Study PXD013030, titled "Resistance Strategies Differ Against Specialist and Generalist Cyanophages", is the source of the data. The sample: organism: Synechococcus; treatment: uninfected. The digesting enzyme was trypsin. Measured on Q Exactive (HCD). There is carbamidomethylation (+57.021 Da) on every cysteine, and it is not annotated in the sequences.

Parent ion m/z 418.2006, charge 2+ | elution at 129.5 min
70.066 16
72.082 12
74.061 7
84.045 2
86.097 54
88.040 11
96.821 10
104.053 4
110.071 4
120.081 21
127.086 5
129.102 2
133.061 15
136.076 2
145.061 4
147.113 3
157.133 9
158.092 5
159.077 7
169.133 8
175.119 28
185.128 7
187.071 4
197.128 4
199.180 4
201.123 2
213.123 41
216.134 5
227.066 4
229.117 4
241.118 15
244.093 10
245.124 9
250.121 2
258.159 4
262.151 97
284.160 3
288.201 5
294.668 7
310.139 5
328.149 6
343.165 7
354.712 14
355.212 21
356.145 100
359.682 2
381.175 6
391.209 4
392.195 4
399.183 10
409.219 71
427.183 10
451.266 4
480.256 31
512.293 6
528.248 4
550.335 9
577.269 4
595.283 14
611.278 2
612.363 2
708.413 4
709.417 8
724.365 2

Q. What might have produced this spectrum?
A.
* (pyro)-QLDSYAR, probability 95%

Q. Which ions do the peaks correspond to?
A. 175.119 y1, 409.219 y3, 611.278 y5, 724.365 y6, 427.183 b4, 158.092 y1-17, 391.209 y3-18, 392.195 y3-17, 84.045 a1, 197.128 a2, 86.097 immonium L/I, 88.040 immonium D, 136.076 immonium Y

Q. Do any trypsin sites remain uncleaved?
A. Count: 0.

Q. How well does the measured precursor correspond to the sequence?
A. The calculated m/z equals 418.2009; accordingly, the error equals -0.6 ppm.

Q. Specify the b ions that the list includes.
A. b4.

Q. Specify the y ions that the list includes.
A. y1, y3, y5 and y6.